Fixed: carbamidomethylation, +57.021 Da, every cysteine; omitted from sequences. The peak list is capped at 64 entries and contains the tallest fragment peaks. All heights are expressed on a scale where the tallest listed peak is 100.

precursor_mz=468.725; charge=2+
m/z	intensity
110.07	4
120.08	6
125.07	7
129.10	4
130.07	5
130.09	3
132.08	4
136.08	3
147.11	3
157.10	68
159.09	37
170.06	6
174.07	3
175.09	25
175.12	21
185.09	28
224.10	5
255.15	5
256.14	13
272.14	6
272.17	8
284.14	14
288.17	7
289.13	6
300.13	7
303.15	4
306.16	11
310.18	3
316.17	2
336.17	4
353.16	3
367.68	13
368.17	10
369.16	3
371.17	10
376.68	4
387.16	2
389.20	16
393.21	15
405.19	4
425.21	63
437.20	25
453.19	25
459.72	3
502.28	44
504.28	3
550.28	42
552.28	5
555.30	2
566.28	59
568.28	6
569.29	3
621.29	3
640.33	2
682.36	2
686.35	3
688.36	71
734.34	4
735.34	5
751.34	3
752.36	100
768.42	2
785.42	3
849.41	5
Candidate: SPWLM(ox)MR 0.99
Share of listed intensity explained: 71% | Protein: Telethonin (TCAP, O15273) | Taxon: Homo sapiens | Residues the ladder does not order: none
Identified fragments: 752.36 -> y5 | 688.36 -> y5-CH4SO | 157.10 -> a2 | 425.21 -> y6^2+ | 566.28 -> y4 | 502.28 -> y4-CH4SO | 159.09 -> immonium W | 185.09 -> b2 | 453.19 -> y3 | 175.12 -> y1 | 389.20 -> y3-CH4SO | 393.21 -> y6-CH4SO^2+ | 284.14 -> internal PW | 256.14 -> internal PW-CO | 306.16 -> y2 | 368.17 -> y5-NH3^2+ | 371.17 -> b3 | 289.13 -> y2-NH3 | 849.41 -> y6 | 376.68 -> y5^2+ | 459.72 -> precursor-H2O^2+ | 353.16 -> b3-H2O

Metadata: Species of origin: Homo sapiens. The sample was digested using trypsin. For these spectra the fragmentation method was HCD.